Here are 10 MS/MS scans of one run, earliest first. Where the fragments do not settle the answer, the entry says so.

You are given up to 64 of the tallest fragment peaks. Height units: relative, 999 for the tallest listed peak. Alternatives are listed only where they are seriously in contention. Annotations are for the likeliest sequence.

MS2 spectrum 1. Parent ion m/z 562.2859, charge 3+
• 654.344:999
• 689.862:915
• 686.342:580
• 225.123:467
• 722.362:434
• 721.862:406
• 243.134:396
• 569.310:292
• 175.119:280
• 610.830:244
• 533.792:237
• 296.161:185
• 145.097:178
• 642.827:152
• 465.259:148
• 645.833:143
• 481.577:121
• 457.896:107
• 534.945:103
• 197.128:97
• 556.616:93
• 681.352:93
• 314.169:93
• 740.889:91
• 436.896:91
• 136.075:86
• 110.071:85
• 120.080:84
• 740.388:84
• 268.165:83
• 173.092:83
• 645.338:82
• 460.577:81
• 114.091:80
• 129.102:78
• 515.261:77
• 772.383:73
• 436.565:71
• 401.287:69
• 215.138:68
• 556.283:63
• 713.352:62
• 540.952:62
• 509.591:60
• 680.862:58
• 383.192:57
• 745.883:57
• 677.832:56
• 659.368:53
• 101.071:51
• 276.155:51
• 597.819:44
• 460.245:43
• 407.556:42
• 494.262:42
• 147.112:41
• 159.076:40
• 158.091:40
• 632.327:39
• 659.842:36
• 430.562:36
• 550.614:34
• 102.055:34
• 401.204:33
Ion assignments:
102.055,immonium E
110.071,immonium H
114.091,a(1)
145.097,TA-CO internal
158.091,y(1)-NH3
159.076,AS internal
173.092,TA internal
175.119,y(1)
215.138,a(2)
225.123,b(2)-H2O
243.134,b(2)
296.161,b(3)-H2O
314.169,b(3)
383.192,b(4)-H2O
401.204,b(4)
401.287,y(3)
457.896,y(11)^3+
465.259,y(7)^2+
481.577,y(12)^3+
515.261,y(13)^3+
533.792,y(8)^2+
540.952,prec-CH4SO^3+
556.283,prec-H2O^3+
556.616,prec-NH3^3+
569.310,y(9)^2+
610.830,y(10)-CH4SO^2+
642.827,y(10)^2+
654.344,y(11)-CH4SO^2+
659.368,y(5)
677.832,y(11)-NH3^2+
686.342,y(11)^2+
689.862,y(12)-CH4SO^2+
713.352,y(12)-NH3^2+
721.862,y(12)^2+
722.362,y(12)^2+ isotope
740.388,y(13)-CH4SO^2+
740.889,y(13)-CH4SO^2+ isotope
772.383,y(13)^2+
Assignment: [Formyl]-ITASM[Oxidation]AHNREELLR
Est. probability: 80%

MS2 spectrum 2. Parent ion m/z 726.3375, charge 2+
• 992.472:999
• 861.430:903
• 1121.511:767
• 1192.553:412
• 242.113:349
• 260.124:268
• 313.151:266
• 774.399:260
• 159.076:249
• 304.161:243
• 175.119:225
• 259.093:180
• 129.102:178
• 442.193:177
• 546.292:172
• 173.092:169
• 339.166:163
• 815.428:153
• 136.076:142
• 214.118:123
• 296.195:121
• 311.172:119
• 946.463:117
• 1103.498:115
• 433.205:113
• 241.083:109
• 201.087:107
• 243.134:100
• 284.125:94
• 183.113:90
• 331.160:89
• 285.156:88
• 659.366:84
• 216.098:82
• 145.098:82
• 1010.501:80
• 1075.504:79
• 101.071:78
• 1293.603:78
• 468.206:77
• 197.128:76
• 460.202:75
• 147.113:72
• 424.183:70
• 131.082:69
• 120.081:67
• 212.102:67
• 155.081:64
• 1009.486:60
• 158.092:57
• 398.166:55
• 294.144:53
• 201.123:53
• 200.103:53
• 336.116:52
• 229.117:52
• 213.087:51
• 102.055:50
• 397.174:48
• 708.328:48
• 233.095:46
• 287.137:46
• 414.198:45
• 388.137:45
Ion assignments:
102.055,immonium E
131.082,a(2)
145.098,TA-CO internal
155.081,TA-H2O internal
158.092,y(1)-NH3
159.076,b(2)
173.092,TA internal
175.119,y(1)
201.087,AE internal
201.123,S[Formyl]I-CO internal
229.117,S[Formyl]I internal
241.083,EE-H2O internal
242.113,b(3)-H2O
243.134,LE internal
259.093,EE internal
260.124,b(3)
287.137,y(2)-NH3
304.161,y(2)
313.151,b(4)-H2O
331.160,b(4)
433.205,y(3)
442.193,b(5)-H2O
460.202,b(5)
546.292,y(4)
659.366,y(5)
774.399,y(6)
861.430,y(7)
992.472,y(8)
1103.498,y(9)-H2O
1121.511,y(9)
1192.553,y(10)
1293.603,y(11)
Assignment: TGTAEMSS[Formyl]ILEER
Est. probability: 90%

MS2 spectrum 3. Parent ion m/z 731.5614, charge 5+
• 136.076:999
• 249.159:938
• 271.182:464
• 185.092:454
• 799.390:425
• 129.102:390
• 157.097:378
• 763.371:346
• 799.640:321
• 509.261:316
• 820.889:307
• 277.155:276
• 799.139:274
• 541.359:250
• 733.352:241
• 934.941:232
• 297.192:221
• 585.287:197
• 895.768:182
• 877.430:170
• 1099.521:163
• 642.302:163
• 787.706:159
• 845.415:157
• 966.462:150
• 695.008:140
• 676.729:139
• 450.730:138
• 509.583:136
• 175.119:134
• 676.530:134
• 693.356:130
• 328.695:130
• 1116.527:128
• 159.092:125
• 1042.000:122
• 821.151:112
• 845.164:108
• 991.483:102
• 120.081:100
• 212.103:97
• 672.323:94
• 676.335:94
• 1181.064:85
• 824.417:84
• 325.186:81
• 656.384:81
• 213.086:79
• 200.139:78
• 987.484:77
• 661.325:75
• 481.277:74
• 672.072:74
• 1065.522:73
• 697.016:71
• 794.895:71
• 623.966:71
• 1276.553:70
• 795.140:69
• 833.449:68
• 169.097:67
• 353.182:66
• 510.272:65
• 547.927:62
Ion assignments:
136.076,immonium Y
157.097,PS-CO internal
169.097,PA internal
175.119,y(1)
185.092,PS internal
200.139,AK internal
212.103,PN internal
213.086,PD internal
249.159,a(2)
271.182,y(4)^2+
277.155,b(2)
297.192,PAK internal
325.186,PNL internal
328.695,y(5)^2+
353.182,PSPA internal
450.730,y(7)^2+
481.277,PSPAK internal
541.359,y(4)
585.287,y(10)^2+
642.302,y(12)^2+
656.384,y(5)
661.325,y(19)^3+
695.008,y(20)^3+
763.371,y(15)^2+
820.889,y(16)^2+
877.430,y(17)^2+
934.941,y(18)^2+
991.483,y(19)^2+
1042.000,y(20)^2+
Assignment: YLPSPAKPDPNLYNTLDLN[Deamidated]GGKGGPGDEDDPLRR isolated at M+1
Est. probability: 90%

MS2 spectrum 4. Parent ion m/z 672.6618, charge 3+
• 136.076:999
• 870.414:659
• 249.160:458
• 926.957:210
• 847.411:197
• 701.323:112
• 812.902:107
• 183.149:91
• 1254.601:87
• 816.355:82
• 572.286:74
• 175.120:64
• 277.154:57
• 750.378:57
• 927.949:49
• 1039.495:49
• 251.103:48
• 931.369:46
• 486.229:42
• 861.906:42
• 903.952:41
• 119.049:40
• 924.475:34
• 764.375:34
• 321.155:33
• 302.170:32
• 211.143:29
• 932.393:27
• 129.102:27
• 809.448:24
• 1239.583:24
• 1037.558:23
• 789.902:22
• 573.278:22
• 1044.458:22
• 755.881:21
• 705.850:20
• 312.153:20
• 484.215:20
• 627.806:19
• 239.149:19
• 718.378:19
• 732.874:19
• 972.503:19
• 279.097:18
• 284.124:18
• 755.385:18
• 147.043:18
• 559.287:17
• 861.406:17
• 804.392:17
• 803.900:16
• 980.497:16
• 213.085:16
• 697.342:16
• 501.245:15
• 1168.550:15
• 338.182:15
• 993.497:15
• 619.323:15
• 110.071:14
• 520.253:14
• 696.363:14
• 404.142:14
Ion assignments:
136.076,immonium Y
175.120,y(1)
183.149,PL-CO internal
211.143,PL internal
249.160,a(2)
277.154,b(2)
321.155,y(2)-NH3
338.182,y(2)
484.215,y(3)-NH3
486.229,DS[Formyl]VR internal
501.245,y(3)
572.286,y(4)
627.806,y(10)^2+
697.342,y(11)-NH3^2+
701.323,y(5)
705.850,y(11)^2+
755.385,y(12)^2+
755.881,y(12)^2+ isotope
803.900,y(13)-H2O^2+
804.392,y(13)-NH3^2+
812.902,y(13)^2+
816.355,y(6)
861.406,y(14)-H2O^2+
861.906,y(14)-NH3^2+
870.414,y(14)^2+
926.957,y(15)^2+
931.369,y(7)
972.503,b(8)
1044.458,y(8)
1254.601,y(10)
Assignment: YLDS[Formyl]VRPLLDDEAYYR
Est. probability: 90%

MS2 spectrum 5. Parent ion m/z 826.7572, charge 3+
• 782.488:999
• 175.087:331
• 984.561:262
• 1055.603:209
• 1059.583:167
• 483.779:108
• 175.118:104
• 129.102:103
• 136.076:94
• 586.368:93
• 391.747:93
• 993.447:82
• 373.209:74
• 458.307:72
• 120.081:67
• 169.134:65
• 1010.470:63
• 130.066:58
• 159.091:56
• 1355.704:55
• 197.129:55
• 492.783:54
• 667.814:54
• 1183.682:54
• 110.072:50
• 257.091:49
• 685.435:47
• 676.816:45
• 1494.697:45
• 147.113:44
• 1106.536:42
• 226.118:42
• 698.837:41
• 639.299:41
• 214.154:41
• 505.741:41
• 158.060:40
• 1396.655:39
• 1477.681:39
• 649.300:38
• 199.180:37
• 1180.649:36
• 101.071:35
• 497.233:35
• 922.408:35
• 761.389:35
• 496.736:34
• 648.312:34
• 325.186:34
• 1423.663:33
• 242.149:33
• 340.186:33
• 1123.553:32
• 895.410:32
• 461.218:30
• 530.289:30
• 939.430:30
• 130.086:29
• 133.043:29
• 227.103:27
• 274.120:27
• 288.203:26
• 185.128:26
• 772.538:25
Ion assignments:
101.071,a(1)
110.072,immonium H
133.043,immonium C(cam)
159.091,immonium W
169.134,PV-CO internal
175.118,y(1)
185.128,AL internal
197.129,PV internal
214.154,a(2)
242.149,b(2)
274.120,IC[Carbamidomethyl] internal
288.203,y(2)
325.186,PVQ internal
391.747,y(7)^2+
458.307,y(4)
461.218,b(8)-H2O^2+
492.783,y(8)^2+
496.736,b(9)-H2O^2+
497.233,b(9)-NH3^2+
505.741,b(9)^2+
586.368,y(5)
639.299,b(12)-H2O^2+
648.312,b(12)^2+
649.300,b(6)-NH3
667.814,b(13)-H2O^2+
676.816,b(13)^2+
685.435,y(6)
761.389,b(7)-H2O
782.488,y(7)
922.408,b(8)-NH3
939.430,b(8)
984.561,y(8)
993.447,b(9)-NH3
1010.470,b(9)
1055.603,y(9)
1106.536,b(10)-NH3
1123.553,b(10)
1355.704,y(13)
1423.663,b(14)
1477.681,b(15)-NH3
1494.697,b(15)
Assignment: QIEGHTIC[Carbamidomethyl]ALGDGAAW[Oxidation]PVQGLIR
Est. probability: 90%

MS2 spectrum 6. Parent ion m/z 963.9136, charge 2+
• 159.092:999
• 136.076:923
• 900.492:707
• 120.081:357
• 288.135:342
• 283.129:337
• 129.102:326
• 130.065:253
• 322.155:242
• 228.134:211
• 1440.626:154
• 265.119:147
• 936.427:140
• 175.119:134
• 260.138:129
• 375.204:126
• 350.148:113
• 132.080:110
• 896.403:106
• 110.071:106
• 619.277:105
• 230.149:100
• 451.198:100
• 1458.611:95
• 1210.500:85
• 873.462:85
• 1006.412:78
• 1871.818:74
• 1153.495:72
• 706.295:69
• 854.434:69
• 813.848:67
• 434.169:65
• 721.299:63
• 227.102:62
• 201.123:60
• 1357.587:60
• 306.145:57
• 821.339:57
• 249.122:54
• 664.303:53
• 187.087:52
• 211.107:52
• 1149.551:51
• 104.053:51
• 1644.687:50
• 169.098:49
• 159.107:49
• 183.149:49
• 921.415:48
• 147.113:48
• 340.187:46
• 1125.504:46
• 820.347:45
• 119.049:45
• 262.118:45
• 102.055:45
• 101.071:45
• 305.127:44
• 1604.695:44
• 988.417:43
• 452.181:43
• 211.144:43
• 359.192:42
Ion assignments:
102.055,y(1)-H2O
104.053,immonium M
120.081,immonium F
136.076,immonium Y
159.092,immonium W
230.149,b(2)
249.122,FT internal
260.138,TW-CO internal
265.119,y(2)-H2O
283.129,y(2)
288.135,TW internal
306.145,GFT internal
322.155,WY-CO internal
350.148,WY internal
359.192,b(3)
451.198,y(3)-H2O
619.277,b(5)
706.295,b(6)
721.299,b(13)-NH3^2+
813.848,b(14)-H2O^2+
820.347,b(7)
921.415,y(7)
988.417,b(9)-H2O
1006.412,b(9)
1153.495,b(10)
1210.500,b(11)
1357.587,b(12)
1440.626,b(13)-H2O
1458.611,b(13)
1644.687,b(14)
Assignment: TKEEMSNAN[Deamidated]FGFTWYT
Est. probability: 70%
Lower-ranked matches: TKEEMSN[Deamidated]ANFGFTWYT [25%]
The site of the modification is ambiguous.

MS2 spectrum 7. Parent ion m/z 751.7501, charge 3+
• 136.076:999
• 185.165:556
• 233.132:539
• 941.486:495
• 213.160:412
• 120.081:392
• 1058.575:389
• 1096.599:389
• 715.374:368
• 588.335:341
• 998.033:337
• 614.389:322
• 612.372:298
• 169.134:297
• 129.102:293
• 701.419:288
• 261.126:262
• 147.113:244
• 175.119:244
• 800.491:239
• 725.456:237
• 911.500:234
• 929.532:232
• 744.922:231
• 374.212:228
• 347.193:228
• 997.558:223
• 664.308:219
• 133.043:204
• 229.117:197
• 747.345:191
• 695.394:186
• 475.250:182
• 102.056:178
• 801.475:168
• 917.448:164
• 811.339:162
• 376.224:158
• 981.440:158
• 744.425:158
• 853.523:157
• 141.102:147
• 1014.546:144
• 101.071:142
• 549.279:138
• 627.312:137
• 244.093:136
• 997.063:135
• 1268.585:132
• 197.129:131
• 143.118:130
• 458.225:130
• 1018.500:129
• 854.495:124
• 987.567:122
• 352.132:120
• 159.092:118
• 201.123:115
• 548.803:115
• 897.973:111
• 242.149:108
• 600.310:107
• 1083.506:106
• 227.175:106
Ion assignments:
101.071,immonium Q
102.056,immonium E
129.102,y(1)-H2O
141.102,b(2)-H2O^2+
147.113,y(1)
244.093,GGE internal
347.193,y(3)
458.225,y(4)-NH3
475.250,y(4)
548.803,b(10)^2+
588.335,y(5)
612.372,b(5)
701.419,y(6)
725.456,b(6)
800.491,y(7)
929.532,y(8)
1058.575,y(9)
1096.599,b(10)
Assignment: K[Carbamidomethyl]LEALLQGGEVEEVILQAEK
Est. probability: 45%
Lower-ranked matches: KLE[Carbamidomethyl]ALLQGGEVEEVILQAEK [25%]
The site of the modification is ambiguous.

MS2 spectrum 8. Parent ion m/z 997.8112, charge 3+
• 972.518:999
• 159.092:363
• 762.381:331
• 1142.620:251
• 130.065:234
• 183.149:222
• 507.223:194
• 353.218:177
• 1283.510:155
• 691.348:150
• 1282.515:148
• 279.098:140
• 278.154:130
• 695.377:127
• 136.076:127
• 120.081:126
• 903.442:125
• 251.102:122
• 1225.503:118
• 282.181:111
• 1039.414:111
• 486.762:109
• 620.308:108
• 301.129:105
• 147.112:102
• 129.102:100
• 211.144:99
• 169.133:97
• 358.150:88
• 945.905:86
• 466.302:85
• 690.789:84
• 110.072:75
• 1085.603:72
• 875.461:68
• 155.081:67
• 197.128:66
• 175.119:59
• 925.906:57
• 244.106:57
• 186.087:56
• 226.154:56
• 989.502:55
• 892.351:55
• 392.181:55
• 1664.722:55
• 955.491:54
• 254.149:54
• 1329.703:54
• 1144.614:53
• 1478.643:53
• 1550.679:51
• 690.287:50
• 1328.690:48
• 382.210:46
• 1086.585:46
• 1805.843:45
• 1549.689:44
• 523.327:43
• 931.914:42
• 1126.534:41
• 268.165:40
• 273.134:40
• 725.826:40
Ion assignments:
110.072,immonium H
120.081,immonium F
129.102,y(1)-H2O
136.076,immonium Y
147.112,y(1)
155.081,GP internal
159.092,immonium W
169.133,PV-CO internal
183.149,LP-CO internal
186.087,AN internal
197.128,PV internal
211.144,LP internal
244.106,WG internal
251.102,a(2)
254.149,GPV internal
268.165,PVA internal
273.134,NW-CO internal
278.154,y(2)
279.098,b(2)
282.181,PIA internal
301.129,NW internal
353.218,PIAA internal
358.150,NWG internal
382.210,PVAN internal
392.181,b(3)
466.302,PIAAI internal
486.762,y(9)^2+
507.223,y(4)
620.308,y(5)
690.287,b(11)^2+
690.789,b(11)^2+ isotope
691.348,y(6)
762.381,y(7)
875.461,y(8)
892.351,b(7)
955.491,y(9)-NH3
972.518,y(9)
1039.414,b(8)
1085.603,y(10)
1142.620,y(11)
1225.503,b(9)
1282.515,b(10)
1283.510,b(10) isotope
1328.690,y(12)
1329.703,y(12) isotope
1478.643,b(12)
1549.689,b(13)
1550.679,b(13) isotope
Assignment: DYLM[Oxidation]S[Formyl]THFWGPVANWGLPIAAINDMK
Est. probability: 55%
Lower-ranked matches: DYLM[Oxidation]ST[Formyl]HFWGPVANWGLPIAAINDMK [30%]
The site of the modification is ambiguous.

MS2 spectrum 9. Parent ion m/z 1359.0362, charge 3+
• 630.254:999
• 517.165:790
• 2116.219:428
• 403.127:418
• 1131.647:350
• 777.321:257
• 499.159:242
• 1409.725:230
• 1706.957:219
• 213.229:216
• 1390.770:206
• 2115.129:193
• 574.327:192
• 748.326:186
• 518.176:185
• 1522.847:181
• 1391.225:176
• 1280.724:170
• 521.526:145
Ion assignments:
403.127,b(3)
499.159,b(4)-H2O
517.165,b(4)
574.327,y(5)
630.254,b(5)
777.321,b(6)
1131.647,y(10)
1522.847,y(13)
1706.957,y(15)
Assignment: [Formyl]-MNENLFASFITPTMMGFPIVVAIIMFPSILFPSSKR
Est. probability: 40%

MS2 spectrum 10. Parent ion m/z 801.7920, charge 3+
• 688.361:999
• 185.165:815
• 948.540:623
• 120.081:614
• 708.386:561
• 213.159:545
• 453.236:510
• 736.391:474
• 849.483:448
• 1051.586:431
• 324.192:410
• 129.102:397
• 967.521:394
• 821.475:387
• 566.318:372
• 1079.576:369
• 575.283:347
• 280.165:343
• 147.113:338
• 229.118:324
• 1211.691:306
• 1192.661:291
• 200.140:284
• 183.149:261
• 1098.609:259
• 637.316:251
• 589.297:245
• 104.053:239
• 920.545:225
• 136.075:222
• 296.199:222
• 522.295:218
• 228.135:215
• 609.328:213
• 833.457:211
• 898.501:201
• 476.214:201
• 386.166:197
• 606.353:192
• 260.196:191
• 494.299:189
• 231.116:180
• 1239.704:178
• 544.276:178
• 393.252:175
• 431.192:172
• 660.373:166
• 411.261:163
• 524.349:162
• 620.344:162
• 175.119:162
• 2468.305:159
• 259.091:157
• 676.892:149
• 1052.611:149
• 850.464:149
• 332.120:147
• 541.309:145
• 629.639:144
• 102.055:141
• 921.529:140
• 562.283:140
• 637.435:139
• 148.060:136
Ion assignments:
104.053,immonium M
120.081,immonium F
129.102,y(1)-H2O
147.113,y(1)
185.165,a(2)
213.159,b(2)
231.116,MV internal
260.196,y(2)
411.261,PISI internal
522.295,y(4)
589.297,b(6)
637.316,y(5)
660.373,a(7)
688.361,b(7)
736.391,y(6)
849.483,y(7)
898.501,b(9)
948.540,y(8)
967.521,b(10)-H2O
1079.576,y(9)
1098.609,b(11)
1192.661,y(10)
1211.691,b(12)
Assignment: VIGDFGVPISILIMVLVDS[Formyl]FIK
Est. probability: 75%

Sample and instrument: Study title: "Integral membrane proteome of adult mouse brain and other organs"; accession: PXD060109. Origin (species): Mus musculus. Recorded for this sample: genotype: wild type; material: heart; extract: integral membrane fraction (carbonate-extracted); time: adult. Digestion of the proteins employed trypsin.